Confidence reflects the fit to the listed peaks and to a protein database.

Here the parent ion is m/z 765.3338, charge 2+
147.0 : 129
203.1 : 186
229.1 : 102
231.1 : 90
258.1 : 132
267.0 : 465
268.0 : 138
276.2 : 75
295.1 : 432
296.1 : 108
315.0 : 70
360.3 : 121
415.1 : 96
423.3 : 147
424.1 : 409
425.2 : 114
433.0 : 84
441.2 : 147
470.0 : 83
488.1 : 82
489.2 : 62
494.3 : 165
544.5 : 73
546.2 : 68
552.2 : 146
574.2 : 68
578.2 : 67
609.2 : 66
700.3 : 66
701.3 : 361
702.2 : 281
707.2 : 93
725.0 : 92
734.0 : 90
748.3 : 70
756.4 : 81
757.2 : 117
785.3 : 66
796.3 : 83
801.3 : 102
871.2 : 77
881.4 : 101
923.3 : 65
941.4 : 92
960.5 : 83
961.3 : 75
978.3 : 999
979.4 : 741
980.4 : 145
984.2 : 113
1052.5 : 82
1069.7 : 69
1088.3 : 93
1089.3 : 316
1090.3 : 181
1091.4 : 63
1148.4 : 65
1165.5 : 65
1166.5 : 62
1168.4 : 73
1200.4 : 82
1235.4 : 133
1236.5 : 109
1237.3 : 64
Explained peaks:
147.0 → y1 +K
276.2 → y2 +E
423.3 → y3 +F
494.3 → y4 +A
609.2 → y5 +D
881.4 → y8 +NGT
441.2 → y8²⁺
978.3 → y9 +P
1235.4 → y11 +EQ
295.1 → b2 +M[Oxidation]F
424.1 → b3 +E
552.2 → b4 +Q
258.1 → y2-H2O
960.5 → y9-H2O
267.0 → a2
756.4 → p-H2O²⁺
425.2 → b3 iso1
979.4 → y9 iso1
Top candidate: M[Oxidation]FEQPNGTDAFEK (confidence 0.99)
Mass error: +1.7 ppm | Explained intensity: 49% | Backbone bonds with an ion: 9 of 12 | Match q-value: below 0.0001 | Organism: Filifactor alocis | Neutral mass: 1528.653 Da | Residues whose order the peaks leave open: M1-F2, N6-T8

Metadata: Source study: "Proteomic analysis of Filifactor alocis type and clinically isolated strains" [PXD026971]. Organism: Filifactor alocis. Experimental condition: material: cells; medium: fastidious anaerobe agar; time: 3 days; extract: tryptic digest (PreOmics iST). The protein sample was treated with trypsin for digestion. Spectra were recorded on Orbitrap Fusion using HCD fragmentation. Low-resolution MS/MS; allow 0.5 m/z on fragment masses.